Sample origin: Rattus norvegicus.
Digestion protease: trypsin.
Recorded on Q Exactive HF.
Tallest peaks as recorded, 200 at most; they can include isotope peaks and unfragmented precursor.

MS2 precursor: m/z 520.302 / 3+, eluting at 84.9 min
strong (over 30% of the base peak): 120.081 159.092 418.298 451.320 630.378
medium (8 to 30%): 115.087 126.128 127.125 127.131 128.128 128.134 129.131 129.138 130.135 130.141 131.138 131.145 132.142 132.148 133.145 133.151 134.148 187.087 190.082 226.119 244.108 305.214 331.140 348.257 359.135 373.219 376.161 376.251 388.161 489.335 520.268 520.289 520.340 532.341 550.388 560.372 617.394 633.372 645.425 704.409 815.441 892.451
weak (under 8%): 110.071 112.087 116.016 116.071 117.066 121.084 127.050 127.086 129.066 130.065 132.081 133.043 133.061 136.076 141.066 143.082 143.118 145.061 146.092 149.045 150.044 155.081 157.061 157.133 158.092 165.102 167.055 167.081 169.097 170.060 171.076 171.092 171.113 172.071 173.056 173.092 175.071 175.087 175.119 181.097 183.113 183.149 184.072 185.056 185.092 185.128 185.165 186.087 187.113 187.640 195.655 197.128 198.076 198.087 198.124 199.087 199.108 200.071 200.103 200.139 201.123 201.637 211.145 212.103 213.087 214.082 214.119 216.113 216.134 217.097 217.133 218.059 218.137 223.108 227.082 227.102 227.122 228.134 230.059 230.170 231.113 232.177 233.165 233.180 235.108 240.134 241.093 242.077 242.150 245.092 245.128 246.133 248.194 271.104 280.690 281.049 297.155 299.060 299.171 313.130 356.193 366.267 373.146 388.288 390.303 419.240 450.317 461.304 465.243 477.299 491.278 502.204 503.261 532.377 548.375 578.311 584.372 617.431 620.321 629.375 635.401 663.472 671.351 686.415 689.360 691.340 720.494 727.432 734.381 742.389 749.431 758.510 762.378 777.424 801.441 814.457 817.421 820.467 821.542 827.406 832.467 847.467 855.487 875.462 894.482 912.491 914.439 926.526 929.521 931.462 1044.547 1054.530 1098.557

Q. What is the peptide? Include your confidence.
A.
1) [+304.2071]-LPDPQALFPTR [very strong]

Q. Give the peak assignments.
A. 120.081 immonium F | 630.378 b3 | 418.298 b1 | 704.409 y6 | 633.372 y5 | 132.148 tag reporter | 127.131 tag reporter | 129.131 tag reporter | 130.141 tag reporter | 131.138 tag reporter | 131.145 tag reporter | 133.145 tag reporter | 126.128 tag reporter | 134.148 tag reporter | 128.134 tag reporter | 132.142 tag reporter | 133.151 tag reporter | 305.214 whole tag | 127.125 tag reporter | 128.128 tag reporter | 129.138 tag reporter | 130.135 tag reporter | 373.219 y3 | 815.441 y7-NH3 | 832.467 y7 | 356.193 y3-NH3 | 175.119 y1 | 390.303 a1 | 929.521 y8 | 1044.547 y9 | 912.491 y8-NH3 | 727.432 b4 | 297.155 internal PQA | 121.084 immonium F M+1 | 855.487 b5 | 503.261 y4-NH3 | 158.092 y1-NH3 | 926.526 b6 | 814.457 y7-H2O | 112.087 immonium R-NH3 | 187.113 y3^2